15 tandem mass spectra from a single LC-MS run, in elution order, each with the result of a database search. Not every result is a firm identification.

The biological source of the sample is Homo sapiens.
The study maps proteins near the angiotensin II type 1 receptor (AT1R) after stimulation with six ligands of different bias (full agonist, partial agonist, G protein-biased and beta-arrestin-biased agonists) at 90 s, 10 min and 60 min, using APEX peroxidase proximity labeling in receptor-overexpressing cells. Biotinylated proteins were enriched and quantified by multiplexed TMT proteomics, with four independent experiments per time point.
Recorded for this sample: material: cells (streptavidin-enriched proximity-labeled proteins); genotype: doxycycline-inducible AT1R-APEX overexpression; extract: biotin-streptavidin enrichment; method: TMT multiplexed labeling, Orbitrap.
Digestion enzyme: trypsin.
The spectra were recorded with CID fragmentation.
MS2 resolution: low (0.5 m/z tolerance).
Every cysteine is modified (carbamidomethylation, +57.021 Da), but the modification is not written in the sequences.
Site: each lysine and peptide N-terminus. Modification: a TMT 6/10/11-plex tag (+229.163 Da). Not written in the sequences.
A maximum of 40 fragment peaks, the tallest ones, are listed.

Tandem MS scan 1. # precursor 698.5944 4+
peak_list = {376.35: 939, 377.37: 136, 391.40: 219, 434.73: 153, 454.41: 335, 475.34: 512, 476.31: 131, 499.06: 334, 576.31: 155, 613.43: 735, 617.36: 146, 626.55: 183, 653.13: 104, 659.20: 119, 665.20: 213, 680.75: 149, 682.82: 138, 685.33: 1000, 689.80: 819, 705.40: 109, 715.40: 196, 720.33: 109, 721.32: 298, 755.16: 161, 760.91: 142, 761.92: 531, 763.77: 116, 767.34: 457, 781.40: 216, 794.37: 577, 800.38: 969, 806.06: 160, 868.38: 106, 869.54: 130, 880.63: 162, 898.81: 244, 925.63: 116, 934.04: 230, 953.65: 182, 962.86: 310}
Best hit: APNTPASGAN[Ammonia-loss]GDGSMSQTQSGSTVK [35%] or other [65%]
Marked peaks:
376.35,y1 +K
475.34,y2 +V
576.31,y3 +T
720.33,y5 +GS
626.55,y10²⁺
763.77,y13²⁺ +GSM
898.81,y16²⁺ +N[Ammonia-loss]GD
934.04,y17²⁺ +A
962.86,y18²⁺ +G
613.43,b4
781.40,b6 +PA
868.38,b7 +S
705.40,b14²⁺
761.92,b15-H2O²⁺
869.54,b17-H2O²⁺
377.37,y1 iso1
476.31,y2 iso1

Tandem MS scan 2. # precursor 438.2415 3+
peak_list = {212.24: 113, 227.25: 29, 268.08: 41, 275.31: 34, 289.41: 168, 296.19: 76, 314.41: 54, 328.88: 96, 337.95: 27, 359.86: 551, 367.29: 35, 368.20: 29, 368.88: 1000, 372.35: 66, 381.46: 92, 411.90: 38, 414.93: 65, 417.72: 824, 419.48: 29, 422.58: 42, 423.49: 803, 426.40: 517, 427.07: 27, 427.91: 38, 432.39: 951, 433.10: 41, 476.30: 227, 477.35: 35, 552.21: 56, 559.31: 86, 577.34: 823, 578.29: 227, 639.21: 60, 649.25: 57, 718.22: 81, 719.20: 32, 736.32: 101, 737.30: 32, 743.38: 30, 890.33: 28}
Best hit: FVTPSEPVAH [99%]
Calculated monoisotopic mass: 1311.7026 Da; Matched intensity: 61%; Bonds covered: 5 of 9; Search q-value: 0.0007
Marked peaks:
212.24,y4²⁺
552.21,y5 +E
639.21,y6 +S
736.32,y7 +P
368.88,y7²⁺
476.30,b2 +FV
577.34,b3 +T
289.41,b3²⁺
381.46,b5²⁺ +PS
890.33,b6 +E
359.86,y7-H2O²⁺
559.31,b3-H2O
743.38,b5-H2O
372.35,b5-H2O²⁺
432.39,parent-H2O³⁺
477.35,b2 iso1
578.29,b3 iso1
737.30,y7 iso1

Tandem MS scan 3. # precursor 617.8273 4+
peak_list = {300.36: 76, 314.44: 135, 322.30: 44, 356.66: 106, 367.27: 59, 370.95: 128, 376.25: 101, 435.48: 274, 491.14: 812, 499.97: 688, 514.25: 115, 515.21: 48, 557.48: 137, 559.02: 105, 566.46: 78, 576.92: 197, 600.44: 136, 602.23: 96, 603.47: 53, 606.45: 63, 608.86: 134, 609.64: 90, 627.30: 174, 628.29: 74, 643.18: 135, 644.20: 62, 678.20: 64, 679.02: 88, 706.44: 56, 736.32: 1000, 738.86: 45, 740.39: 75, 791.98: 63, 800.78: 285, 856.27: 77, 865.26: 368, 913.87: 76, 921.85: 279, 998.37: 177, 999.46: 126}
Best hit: HFLLEEDKPEEPTAHAF [99%]
Calculated monoisotopic mass: 2467.2789 Da; Matched intensity: 80%; Bonds covered: 8 of 16; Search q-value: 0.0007
Marked peaks:
643.18,y6
322.30,y6²⁺
998.37,y9 +PEE
678.20,y10²⁺ +K
800.78,y12²⁺ +ED
865.26,y13²⁺ +E
576.92,y13³⁺
921.85,y14²⁺ +L
367.27,b1 +H
514.25,b2 +F
627.30,b3 +L
314.44,b3²⁺
740.39,b4 +L
370.95,b4²⁺
435.48,b5²⁺ +E
557.48,b7²⁺ +ED
913.87,b11²⁺
491.14,y11³⁺ or b8³⁺
499.97,y9²⁺ or b6²⁺
736.32,y11²⁺ or b8²⁺
515.21,b2 iso1
628.29,b3 iso1
644.20,y6 iso1
999.46,y9 iso1

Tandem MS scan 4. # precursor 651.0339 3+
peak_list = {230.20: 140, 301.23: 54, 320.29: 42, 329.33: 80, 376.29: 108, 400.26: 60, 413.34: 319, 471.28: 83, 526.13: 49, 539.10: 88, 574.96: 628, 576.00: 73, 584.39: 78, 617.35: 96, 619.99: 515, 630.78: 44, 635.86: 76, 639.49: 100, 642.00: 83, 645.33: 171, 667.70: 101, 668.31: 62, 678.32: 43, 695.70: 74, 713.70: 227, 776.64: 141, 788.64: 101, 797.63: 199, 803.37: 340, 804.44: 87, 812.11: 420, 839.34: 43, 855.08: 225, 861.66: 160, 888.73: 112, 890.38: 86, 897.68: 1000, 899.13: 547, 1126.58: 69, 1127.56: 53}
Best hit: no confident match

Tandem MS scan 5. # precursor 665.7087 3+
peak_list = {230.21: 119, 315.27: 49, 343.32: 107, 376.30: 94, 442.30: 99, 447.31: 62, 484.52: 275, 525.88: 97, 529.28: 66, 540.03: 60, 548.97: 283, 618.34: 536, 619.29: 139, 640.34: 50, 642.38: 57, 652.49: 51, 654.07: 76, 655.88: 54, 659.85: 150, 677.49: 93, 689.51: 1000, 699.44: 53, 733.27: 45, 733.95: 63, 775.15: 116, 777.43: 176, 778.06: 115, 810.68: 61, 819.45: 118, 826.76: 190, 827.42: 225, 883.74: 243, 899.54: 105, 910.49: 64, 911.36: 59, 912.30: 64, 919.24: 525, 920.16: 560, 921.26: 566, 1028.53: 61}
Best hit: none found

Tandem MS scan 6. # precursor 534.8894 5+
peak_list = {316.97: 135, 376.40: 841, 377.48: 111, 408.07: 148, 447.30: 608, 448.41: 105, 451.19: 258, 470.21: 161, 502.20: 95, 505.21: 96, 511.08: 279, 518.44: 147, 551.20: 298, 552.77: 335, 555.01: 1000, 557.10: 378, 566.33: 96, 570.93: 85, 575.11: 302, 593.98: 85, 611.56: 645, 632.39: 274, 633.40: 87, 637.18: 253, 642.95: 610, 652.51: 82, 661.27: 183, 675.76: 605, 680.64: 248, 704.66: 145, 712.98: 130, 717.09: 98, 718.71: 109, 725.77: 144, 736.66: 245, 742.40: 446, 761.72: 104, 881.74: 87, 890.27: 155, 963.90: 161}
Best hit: LGEHN[Deamidated]IDVLEGNEQFINAAK [85%] or other [15%]
Calculated monoisotopic mass: 2669.4066 Da; Matched intensity: 56%; Bonds covered: 13 of 19; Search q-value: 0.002
Marked peaks:
376.40,y1 +K
447.30,y2 +A
518.44,y3 +A
632.39,y4 +N
316.97,y4²⁺
511.08,y7²⁺ +QFI
661.27,y10²⁺ +GNE
725.77,y11²⁺ +E
505.21,b7²⁺
555.01,b8²⁺ +V
611.56,b9²⁺ +L
675.76,b10²⁺ +E
704.66,b11²⁺ +G
761.72,b12²⁺ +N
890.27,b14²⁺ +EQ
963.90,b15²⁺ +F
377.48,y1 iso1
448.41,y2 iso1
633.40,y4 iso1

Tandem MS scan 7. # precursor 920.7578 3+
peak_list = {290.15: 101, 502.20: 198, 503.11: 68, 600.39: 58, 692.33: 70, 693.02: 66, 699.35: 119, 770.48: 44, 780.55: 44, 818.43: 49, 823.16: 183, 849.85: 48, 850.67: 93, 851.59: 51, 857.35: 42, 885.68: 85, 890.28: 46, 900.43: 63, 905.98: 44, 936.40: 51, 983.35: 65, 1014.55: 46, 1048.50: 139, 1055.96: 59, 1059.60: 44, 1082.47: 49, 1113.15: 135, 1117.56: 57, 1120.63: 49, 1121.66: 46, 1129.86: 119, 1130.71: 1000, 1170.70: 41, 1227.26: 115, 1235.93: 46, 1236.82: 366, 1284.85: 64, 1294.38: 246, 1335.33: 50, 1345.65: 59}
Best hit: LQEVPHEGPMCDLLWSDPDDR plus a sodium ion in place of a proton (+21.982 Da), site not determined [40%] or other [60%]
Marked peaks:
290.15,y2 +DR
502.20,y4 +PD
890.28,y7 +WSD
849.85,y14²⁺
600.39,b3 +LQE
699.35,b4 +V
823.16,b12²⁺
1129.86,b17²⁺
1235.93,b19²⁺ +PD
1227.26,b19-H2O²⁺
503.11,y4 iso1

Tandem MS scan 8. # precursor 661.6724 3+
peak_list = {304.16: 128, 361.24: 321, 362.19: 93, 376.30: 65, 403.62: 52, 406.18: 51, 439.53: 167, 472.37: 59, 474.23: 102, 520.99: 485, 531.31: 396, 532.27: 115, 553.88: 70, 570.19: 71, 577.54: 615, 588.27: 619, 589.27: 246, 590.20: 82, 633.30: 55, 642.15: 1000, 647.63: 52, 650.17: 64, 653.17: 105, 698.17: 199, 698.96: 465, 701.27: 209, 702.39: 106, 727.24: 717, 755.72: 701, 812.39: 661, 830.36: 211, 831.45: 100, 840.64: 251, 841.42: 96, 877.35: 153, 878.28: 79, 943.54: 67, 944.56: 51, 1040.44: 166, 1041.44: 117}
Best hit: DAFQN[Deamidated]AYLELGGLGER [75%] or DAFQ[Deamidated]NAYLELGGLGER [25%]
Localization is not certain.
Marked peaks for the leading candidate:
304.16,y2 +ER
361.24,y3 +G
474.23,y4 +L
531.31,y5 +G
588.27,y6 +G
701.27,y7 +L
830.36,y8 +E
943.54,y9 +L
472.37,y9²⁺
553.88,y10²⁺ +Y
403.62,b5²⁺
877.35,b6 +A
1040.44,b7 +Y
577.54,b8²⁺ +L
642.15,b9²⁺ +E
698.17,b10²⁺ +L
727.24,b11²⁺ +G
755.72,b12²⁺ +G
812.39,b13²⁺ +L
840.64,b14²⁺ +G
570.19,y6-H2O
362.19,y3 iso1
532.27,y5 iso1
702.39,y7 iso1
831.45,y8 iso1
878.28,b6 iso1
944.56,y9 iso1
1041.44,b7 iso1

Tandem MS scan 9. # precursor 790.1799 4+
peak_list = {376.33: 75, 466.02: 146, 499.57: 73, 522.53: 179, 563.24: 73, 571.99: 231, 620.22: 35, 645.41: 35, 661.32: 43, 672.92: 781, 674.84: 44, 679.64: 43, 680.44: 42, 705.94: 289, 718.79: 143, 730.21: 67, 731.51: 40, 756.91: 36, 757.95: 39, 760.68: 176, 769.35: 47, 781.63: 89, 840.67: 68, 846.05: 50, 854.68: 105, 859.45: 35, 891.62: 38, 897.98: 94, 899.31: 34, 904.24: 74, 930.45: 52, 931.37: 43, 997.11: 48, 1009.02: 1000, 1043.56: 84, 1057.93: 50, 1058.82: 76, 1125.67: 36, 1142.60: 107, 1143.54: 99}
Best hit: ICQQNGIVPIVEPEILPDGDHDLK [90%]
Calculated monoisotopic mass: 3156.6895 Da; Matched intensity: 61%; Bonds covered: 4 of 23; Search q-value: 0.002
Marked peaks:
376.33,y1 +K
1009.02,y16²⁺
672.92,y16³⁺
705.94,y17³⁺ +V
930.45,b6
466.02,b6²⁺
1043.56,b7 +I
522.53,b7²⁺
1142.60,b8 +V
571.99,b8²⁺

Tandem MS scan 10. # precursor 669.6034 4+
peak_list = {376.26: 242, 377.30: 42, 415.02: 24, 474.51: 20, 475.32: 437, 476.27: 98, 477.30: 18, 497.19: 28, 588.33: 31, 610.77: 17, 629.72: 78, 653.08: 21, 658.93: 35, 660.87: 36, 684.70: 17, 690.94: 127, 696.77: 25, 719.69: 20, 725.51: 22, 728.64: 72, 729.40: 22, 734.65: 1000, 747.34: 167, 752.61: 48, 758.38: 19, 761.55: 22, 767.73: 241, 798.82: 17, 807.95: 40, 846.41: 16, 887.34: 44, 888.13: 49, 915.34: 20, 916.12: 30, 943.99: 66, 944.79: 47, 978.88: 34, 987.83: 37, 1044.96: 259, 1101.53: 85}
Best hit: FIIGSVSEDNSEDEISNLVK plus a sodium ion in place of a proton (+21.982 Da), site not determined [40%] or other [60%]
Marked peaks:
376.26,y1 +K
475.32,y2 +V
588.33,y3 +L
747.34,b5
887.34,b14²⁺
943.99,b15²⁺ +I
1044.96,b17²⁺ +SN
476.27,y2 iso1

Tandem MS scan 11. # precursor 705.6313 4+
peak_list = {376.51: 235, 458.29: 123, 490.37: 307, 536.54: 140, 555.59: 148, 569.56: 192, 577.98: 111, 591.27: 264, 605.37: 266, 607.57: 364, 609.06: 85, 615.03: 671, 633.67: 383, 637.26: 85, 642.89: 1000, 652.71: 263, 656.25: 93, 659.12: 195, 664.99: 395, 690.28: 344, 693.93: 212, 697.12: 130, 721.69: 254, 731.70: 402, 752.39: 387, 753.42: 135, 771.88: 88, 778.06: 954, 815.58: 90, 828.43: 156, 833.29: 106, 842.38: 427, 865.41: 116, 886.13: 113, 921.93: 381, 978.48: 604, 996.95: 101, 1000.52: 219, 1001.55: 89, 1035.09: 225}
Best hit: IDQLEGDHQLIQEALIFDNK plus a sodium ion in place of a proton (+21.982 Da), site not determined [90%]
Marked peaks:
490.37,y2 +NK
605.37,y3 +D
752.39,y4 +F
865.41,y5 +I
721.69,y10²⁺
778.06,y11²⁺ +L
842.38,y12²⁺ +Q
607.57,y13³⁺ +H
996.95,y15²⁺ +GD
458.29,b2 +ID
828.43,b5 +QLE
1000.52,b7 +GD
569.56,b8²⁺ +H
633.67,b9²⁺ +Q
690.28,b10²⁺ +L
886.13,b13²⁺ +IQE[Cation:Na]
921.93,b14²⁺ +A
664.99,y15³⁺ or y9²⁺
978.48,y6 or b15²⁺
753.42,y4 iso1
1001.55,b7 iso1

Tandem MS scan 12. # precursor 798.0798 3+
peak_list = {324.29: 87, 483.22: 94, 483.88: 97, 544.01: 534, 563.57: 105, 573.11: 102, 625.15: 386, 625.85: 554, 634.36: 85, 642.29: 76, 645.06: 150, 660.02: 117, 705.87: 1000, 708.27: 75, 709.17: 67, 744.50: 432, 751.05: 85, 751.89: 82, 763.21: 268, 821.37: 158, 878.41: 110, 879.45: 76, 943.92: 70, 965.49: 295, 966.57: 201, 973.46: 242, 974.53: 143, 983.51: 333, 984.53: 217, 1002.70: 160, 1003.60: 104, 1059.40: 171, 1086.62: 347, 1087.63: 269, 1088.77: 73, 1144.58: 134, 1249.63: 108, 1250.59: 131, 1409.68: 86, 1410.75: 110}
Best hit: EGILSDEIYCPPETAVLLGS [90%]
Calculated monoisotopic mass: 2391.2082 Da; Matched intensity: 42%; Bonds covered: 7 of 19; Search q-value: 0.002
Marked peaks:
983.51,y10
973.46,b7
1086.62,b8 +I
544.01,b8²⁺
1249.63,b9 +Y
1409.68,b10 +C
1002.70,b16²⁺
1059.40,b17²⁺ +L
1144.58,b19²⁺ +LG
965.49,y10-H2O
943.92,b15-H2O²⁺
966.57,y10-H2O iso1
974.53,b7 iso1
984.53,y10 iso1
1087.63,b8 iso1

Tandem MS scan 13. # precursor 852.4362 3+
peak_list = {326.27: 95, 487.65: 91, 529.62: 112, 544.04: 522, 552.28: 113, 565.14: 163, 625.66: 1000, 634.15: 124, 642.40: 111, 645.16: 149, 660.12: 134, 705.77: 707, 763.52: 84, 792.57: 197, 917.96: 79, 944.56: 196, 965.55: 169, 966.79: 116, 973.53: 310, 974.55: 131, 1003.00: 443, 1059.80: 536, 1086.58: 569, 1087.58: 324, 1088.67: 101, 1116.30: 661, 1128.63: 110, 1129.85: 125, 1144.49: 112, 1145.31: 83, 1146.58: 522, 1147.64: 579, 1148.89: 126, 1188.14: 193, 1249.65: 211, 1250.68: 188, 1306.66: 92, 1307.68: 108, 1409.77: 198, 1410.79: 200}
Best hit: EGILSDEIYCPPETAVLLGSY [85%] or other [15%]
Calculated monoisotopic mass: 2554.2716 Da; Matched intensity: 45%; Bonds covered: 8 of 20; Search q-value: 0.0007
Marked peaks:
326.27,y3 +GSY
552.28,y5 +LL
1146.58,y11
1306.66,y12 +C
642.40,b4
973.53,b7 +SDE
1086.58,b8 +I
544.04,b8²⁺
1249.65,b9 +Y
1409.77,b10 +C
705.77,b10²⁺
1144.49,b19²⁺
1128.63,y11-H2O
974.55,b7 iso1
1087.58,b8 iso1
1250.68,b9 iso1
1410.79,b10 iso1

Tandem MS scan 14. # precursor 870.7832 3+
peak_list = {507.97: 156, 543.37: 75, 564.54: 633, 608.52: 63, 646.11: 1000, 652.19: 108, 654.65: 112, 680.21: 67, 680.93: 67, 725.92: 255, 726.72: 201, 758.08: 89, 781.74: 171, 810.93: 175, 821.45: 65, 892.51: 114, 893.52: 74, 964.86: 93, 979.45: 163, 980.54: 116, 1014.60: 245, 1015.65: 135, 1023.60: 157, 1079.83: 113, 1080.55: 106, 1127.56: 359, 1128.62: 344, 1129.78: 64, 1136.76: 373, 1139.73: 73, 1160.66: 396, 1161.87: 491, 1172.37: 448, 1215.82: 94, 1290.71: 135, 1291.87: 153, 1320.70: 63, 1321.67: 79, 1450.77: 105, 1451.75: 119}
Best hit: EAILNDEIYCPPETAVLLASY [85%] or other [15%]
Calculated monoisotopic mass: 2609.3138 Da; Matched intensity: 48%; Bonds covered: 6 of 20; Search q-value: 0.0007
Marked peaks:
1160.66,y11
1320.70,y12 +C
543.37,b3 +EAI
1014.60,b7
507.97,b7²⁺
1127.56,b8 +I
564.54,b8²⁺
1290.71,b9 +Y
646.11,b9²⁺
1450.77,b10 +C
725.92,b10²⁺
1079.83,b17²⁺
1015.65,b7 iso1
1451.75,b10 iso1

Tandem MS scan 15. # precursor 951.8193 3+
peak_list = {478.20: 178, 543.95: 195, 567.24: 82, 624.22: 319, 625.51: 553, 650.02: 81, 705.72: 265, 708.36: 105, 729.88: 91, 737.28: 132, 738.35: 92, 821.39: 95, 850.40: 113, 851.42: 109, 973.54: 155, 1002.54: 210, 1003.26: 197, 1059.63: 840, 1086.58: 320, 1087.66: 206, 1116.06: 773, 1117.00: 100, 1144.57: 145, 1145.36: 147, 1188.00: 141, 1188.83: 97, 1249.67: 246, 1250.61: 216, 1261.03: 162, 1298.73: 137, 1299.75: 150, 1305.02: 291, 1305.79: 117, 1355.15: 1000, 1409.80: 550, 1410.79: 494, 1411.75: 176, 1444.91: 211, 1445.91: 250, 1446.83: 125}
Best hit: EGILSDEIYCPPETAVLLGSYAVQ [90%]
Calculated monoisotopic mass: 2852.4357 Da; Matched intensity: 52%; Bonds covered: 10 of 23; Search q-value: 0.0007
Marked peaks:
567.24,y5
624.22,y6 +G
737.28,y7 +L
850.40,y8 +L
1444.91,y14
973.54,b7
1086.58,b8 +I
543.95,b8²⁺
1249.67,b9 +Y
625.51,b9²⁺
1409.80,b10 +C
1116.06,b18²⁺
1144.57,b19²⁺ +G
1188.00,b20²⁺ +S
1305.02,b22²⁺ +YA
1002.54,b16²⁺ or y10-H2O
1087.66,b8 iso1
1410.79,b10 iso1